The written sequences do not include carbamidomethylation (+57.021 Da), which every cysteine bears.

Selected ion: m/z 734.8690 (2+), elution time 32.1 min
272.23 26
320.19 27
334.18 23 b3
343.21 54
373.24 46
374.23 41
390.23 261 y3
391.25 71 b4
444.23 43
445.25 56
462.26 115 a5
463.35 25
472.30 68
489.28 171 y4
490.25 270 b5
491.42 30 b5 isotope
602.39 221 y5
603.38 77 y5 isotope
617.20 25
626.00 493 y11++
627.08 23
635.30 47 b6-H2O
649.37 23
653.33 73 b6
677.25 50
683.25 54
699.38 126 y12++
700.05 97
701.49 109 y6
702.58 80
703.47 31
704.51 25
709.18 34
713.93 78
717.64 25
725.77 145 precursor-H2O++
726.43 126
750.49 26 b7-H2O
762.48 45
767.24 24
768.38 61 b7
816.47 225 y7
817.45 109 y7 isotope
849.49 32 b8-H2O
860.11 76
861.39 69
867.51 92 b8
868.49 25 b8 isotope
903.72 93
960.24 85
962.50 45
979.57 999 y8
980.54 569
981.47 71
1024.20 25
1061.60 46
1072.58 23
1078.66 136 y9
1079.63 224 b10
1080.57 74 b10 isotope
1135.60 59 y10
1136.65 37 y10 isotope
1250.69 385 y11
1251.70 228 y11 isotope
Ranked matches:
- AFN(deam)GVYDVLVNEK | high
Chemical formula: C67H101N15O22; Monoisotopic mass: 1467.7246 Da; Cleavages seen: 10 of 12; Neutral mass: 1467.723 Da

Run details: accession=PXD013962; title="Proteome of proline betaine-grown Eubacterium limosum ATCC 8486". Sample source (organism): Eubacterium limosum. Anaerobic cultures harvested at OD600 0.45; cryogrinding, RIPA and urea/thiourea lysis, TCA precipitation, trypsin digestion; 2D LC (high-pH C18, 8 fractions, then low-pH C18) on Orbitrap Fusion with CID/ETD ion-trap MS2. Sample details: strain: ATCC 8486; material: cells; medium: defined medium with 50 mM proline betaine; treatment: growth substrate proline betaine. Protease used: trypsin. Data were collected on Orbitrap Fusion. Fragment m/z values are accurate only to about 0.5.